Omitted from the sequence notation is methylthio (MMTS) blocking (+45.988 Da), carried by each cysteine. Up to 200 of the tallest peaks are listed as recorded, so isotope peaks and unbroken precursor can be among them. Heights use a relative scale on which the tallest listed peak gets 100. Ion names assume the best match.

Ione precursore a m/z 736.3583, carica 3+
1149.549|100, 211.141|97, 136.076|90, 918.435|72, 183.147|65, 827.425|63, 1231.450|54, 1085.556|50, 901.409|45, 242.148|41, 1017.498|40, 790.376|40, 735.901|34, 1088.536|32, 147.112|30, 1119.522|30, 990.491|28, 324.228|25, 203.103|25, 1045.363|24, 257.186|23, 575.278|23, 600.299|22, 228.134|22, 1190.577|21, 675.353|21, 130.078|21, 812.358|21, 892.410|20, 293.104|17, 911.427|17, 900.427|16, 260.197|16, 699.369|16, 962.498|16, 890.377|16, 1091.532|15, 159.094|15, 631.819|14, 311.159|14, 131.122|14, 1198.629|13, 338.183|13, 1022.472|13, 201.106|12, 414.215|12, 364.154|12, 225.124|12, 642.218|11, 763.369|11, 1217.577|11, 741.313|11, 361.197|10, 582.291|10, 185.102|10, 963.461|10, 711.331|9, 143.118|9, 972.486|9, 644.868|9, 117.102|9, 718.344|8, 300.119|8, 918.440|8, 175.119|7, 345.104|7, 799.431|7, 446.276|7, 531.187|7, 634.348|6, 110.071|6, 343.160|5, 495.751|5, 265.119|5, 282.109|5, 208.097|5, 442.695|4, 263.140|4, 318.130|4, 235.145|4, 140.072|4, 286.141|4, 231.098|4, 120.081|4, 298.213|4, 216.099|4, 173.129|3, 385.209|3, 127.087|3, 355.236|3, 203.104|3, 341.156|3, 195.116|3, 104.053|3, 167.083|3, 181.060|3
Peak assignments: 147.11 is y1 +K; 260.20 is y2 +L; 446.28 is y3 +W; 675.35 is y5 +DN; 338.18 is y5²⁺; 790.38 is y6 +D; 918.44 is y7 +Q; 1017.50 is y8 +V; 1088.54 is y9 +A; 1217.58 is y10 +E; 228.13 is b2 +VQ; 343.16 is b3 +D; 600.30 is b5 +KE; 699.37 is b6 +V; 827.43 is b8 +GA; 414.22 is b8²⁺; 990.49 is b9 +Y; 495.75 is b9²⁺; 1119.52 is b10 +E; 1190.58 is b11 +A; 900.43 is y7-H2O; 901.41 is y7-NH3; 582.29 is b5-H2O; 972.49 is b9-H2O; 1022.47 is b18-NH3²⁺; 799.43 is a8; 962.50 is a9; 1091.53 is a10; 286.14 is int EVG; 345.10 is int DDN; 531.19 is int DDNW; 136.08 is imm. Y; 159.09 is imm. W
Proposed peptide: VQDKEVGAYEAVQDDNWLK
Certainty: 0.99
PTMs: none
Elemental formula: C97H147N25O34
Calculated mass: 2206.0542 Da
Error: -0.5 ppm
Intensity explained: 43%
Bonds covered: 14 of 18
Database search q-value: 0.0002
Neutral mass: 2206.053 Da
Order taken from the database: V1-Q2, K4-E5, G7-A8, D15-N16

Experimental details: The sample is from Acipenser baerii. Digestion protease: trypsin. For these measurements the instrument was Orbitrap Exploris 480.